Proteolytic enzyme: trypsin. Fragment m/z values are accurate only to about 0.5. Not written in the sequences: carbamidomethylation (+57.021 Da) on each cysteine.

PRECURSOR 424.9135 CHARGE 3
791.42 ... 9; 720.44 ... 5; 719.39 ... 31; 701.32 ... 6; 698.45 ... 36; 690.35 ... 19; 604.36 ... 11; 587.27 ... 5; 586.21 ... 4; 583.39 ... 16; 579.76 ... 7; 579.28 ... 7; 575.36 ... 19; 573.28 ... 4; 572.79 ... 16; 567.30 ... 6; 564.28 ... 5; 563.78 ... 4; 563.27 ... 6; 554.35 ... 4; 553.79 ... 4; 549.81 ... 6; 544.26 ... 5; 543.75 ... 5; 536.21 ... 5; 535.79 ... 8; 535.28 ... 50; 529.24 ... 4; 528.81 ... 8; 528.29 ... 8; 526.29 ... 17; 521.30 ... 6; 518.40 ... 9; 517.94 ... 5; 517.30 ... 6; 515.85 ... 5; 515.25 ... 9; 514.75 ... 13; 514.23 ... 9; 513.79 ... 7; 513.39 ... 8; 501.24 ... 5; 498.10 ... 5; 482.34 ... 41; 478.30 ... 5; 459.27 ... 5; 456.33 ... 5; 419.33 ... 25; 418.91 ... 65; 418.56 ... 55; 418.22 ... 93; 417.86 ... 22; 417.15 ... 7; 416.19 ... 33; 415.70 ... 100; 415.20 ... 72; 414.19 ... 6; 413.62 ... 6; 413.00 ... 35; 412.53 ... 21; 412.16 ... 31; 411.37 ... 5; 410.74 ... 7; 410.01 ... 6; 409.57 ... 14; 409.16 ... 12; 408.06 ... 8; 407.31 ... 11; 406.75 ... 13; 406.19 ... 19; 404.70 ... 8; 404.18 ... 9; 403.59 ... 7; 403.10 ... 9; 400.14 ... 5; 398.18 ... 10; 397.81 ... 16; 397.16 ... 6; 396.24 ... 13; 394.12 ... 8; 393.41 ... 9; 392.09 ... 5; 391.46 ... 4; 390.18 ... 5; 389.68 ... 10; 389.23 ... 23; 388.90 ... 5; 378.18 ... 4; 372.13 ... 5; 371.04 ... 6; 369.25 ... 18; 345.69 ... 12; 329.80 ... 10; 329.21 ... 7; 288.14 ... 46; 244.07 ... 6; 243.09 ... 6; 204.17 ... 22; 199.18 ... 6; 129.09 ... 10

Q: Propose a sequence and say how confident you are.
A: RVLLTDGGKEGK (confidence 99%)

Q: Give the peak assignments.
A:
| m/z | ion |
|---|---|
| 204.17 | y2 |
| 518.40 | y5 |
| 575.36 | y6 |
| 288.14 | y6²⁺ |
| 690.35 | y7 |
| 345.69 | y7²⁺ |
| 791.42 | y8 |
| 396.24 | y8²⁺ |
| 369.25 | b3 |
| 482.34 | b4 |
| 583.39 | b5 |
| 698.45 | b6 |
| 378.18 | b7²⁺ |
| 406.75 | b8²⁺ |
| 535.28 | b10²⁺ |
| 563.78 | b11²⁺ |
| 397.81 | b8-H2O²⁺ |
| 526.29 | b10-H2O²⁺ |
| 129.09 | a1 or y1-H2O |
| 418.91 | precursor-H2O³⁺ |

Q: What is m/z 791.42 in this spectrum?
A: For m/z 791.42, the assignment is y8: the last 8 residues (TDGGKEGK), charge 1+.

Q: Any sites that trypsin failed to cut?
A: The missed-cleavage count is 2, with no cut after R1 and K9.

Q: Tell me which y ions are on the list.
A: y2, y5, y6, y7 and y8.